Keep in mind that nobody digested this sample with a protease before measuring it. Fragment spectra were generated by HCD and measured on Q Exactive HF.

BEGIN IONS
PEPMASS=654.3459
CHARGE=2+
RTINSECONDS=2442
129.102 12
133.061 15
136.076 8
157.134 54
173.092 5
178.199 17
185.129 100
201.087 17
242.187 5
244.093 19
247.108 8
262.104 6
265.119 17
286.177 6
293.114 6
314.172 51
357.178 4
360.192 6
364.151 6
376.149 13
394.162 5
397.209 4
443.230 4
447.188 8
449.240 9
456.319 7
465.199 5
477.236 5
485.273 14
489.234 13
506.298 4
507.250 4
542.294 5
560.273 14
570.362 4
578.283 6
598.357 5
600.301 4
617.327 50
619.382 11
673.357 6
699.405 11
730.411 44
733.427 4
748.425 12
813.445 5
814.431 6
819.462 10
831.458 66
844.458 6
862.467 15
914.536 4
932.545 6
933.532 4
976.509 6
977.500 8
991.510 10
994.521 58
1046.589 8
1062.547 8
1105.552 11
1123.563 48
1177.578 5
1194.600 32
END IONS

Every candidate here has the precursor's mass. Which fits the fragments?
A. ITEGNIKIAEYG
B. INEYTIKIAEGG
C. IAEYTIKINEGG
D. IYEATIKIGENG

C

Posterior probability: 99%
Ions assigned: 133.061 (y(2)) | 136.076 (immonium Y) | 157.134 (a(2)) | 173.092 (internal AE-CO) | 185.129 (b(2)) | 201.087 (internal AE) | 242.187 (internal IK) | 244.093 (y(3)-H2O) | 247.108 (internal YT-H2O) | 262.104 (y(3)) | 265.119 (internal YT) | 286.177 (a(3)) | 293.114 (internal EY) | 314.172 (b(3)) | 357.178 (internal INE) | 364.151 (internal AEY) | 376.149 (y(4)) | 394.162 (internal EYT) | 449.240 (a(4)) | 456.319 (internal TIKI) | 465.199 (internal AEYT) | 477.236 (b(4)) | 485.273 (internal KINE) | 489.234 (y(5)) | 506.298 (internal YTIK) | 507.250 (internal EYTI) | 560.273 (b(5)-H2O) | 578.283 (b(5)) | 600.301 (y(6)-NH3) | 617.327 (y(6)) | 673.357 (b(6)-H2O) | 730.411 (y(7)) | 813.445 (y(8)-H2O) | 814.431 (y(8)-NH3) | 819.462 (b(7)) | 831.458 (y(8)) | 914.536 (b(8)-H2O) | 932.545 (b(8)) | 976.509 (y(9)-H2O) | 977.500 (y(9)-NH3) | 994.521 (y(9)) | 1046.589 (b(9)) | 1105.552 (y(10)-H2O) | 1123.563 (y(10)) | 1177.578 (y(11)-NH3) | 1194.600 (y(11))